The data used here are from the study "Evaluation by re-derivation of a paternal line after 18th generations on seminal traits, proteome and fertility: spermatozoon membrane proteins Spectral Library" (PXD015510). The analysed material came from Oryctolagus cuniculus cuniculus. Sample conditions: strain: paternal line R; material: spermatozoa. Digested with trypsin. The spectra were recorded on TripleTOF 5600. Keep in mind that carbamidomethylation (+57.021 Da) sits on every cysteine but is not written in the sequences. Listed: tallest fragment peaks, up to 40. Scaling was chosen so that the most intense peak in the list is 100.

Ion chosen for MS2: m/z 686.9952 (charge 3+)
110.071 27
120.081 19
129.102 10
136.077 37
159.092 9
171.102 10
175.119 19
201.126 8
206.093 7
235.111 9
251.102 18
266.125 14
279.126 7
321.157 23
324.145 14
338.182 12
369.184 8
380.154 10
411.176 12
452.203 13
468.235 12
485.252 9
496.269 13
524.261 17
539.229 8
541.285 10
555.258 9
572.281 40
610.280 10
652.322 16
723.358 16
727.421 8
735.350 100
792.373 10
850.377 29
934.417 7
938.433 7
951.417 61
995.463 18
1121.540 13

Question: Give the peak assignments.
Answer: [(110.07, "immonium H"), (120.08, "immonium F"), (136.08, "immonium Y"), (159.09, "immonium W"), (175.12, "y1"), (201.13, "b2"), (251.10, "int YS"), (266.13, "int HQ"), (321.16, "y2-NH3"), (324.15, "int WH"), (338.18, "y2"), (411.18, "int SWH"), (452.20, "int WHQ"), (485.25, "y3"), (496.27, "a4"), (524.26, "b4"), (555.26, "y4-NH3"), (572.28, "y4"), (652.32, "b5"), (723.36, "b6"), (735.35, "y5"), (792.37, "b7-H2O"), (850.38, "y6"), (934.42, "b16-NH3^2+"), (938.43, "b8"), (951.42, "y7"), (995.46, "b9"), (1121.54, "y9")]

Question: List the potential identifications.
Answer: LSWHQASQGLTDYSFYR
How sure: almost certain

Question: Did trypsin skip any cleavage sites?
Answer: Missed cleavages: none.